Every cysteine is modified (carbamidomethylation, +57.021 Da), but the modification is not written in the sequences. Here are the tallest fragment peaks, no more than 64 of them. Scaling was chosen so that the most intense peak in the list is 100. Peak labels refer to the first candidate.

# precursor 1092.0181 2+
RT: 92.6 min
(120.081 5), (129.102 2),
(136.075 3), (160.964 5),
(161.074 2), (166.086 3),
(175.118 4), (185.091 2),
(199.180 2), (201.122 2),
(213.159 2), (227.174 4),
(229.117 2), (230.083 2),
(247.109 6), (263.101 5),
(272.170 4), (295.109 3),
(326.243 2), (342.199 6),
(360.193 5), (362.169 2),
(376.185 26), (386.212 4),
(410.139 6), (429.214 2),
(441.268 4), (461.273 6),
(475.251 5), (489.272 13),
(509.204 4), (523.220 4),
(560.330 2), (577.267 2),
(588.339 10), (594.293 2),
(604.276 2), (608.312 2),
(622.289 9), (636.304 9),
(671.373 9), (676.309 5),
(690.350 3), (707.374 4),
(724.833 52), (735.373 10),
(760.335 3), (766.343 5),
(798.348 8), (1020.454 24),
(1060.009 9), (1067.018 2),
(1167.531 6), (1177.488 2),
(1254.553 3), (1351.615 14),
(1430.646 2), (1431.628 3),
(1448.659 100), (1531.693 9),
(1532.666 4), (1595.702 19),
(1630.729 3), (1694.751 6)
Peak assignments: 120.08 [imm F], 136.08 [imm Y], 175.12 [y1], 185.09 [int PS], 199.18 [int LL-CO], 201.12 [int DL-CO], 213.16 [int LV], 227.17 [int LL], 229.12 [int DL], 247.11 [int VM(+15.99)], 263.10 [b2], 272.17 [y2], 326.24 [int LLV], 342.20 [int DLL], 360.19 [int LVM(+15.99)], 376.19 [b3], 386.21 [y3], 429.21 [int PPSF], 441.27 [int DLLV], 461.27 [a4], 489.27 [b4], 588.34 [b5], 671.37 [b6-CH4SO], 676.31 [y12++], 707.37 [a6], 724.83 [y13++], 735.37 [b6], 760.34 [y7], 798.35 [y14++], 1020.45 [y9], 1060.01 [p-CH4SO++], 1167.53 [y10], 1254.55 [y11], 1351.62 [y12], 1430.65 [y13-H2O], 1431.63 [y13-NH3], 1448.66 [y13], 1531.69 [y14-CH4SO], 1595.70 [y14], 1694.75 [y15]
Assignment: FDLLVM(+15.99)PPSFPYGGMENPR
Estimated confidence: 99%
Mods: oxidation on M6; Chemical formula: C100H147N23O28S2; Monoisotopic mass: 2182.0227 Da; Matched intensity: 83%; Backbone bonds with an ion: 13 of 18; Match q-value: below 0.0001; Residues whose order the peaks leave open: F1-D2, P11-Y12, G13-E16

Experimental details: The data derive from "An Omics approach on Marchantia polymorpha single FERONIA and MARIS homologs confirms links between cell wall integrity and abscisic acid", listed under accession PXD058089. The sample material stems from Marchantia polymorpha. Recorded for this sample: run type: fraction series; material: thallus with rhizoids; pooled conditions: Tak-1, Tak-2, Mpfer-1, Mpmri-1; extract: strong cation exchange fractionation; fraction: SCX fraction 8. Proteolysis: trypsin. Instrument: Q Exactive Plus (fragmentation by HCD).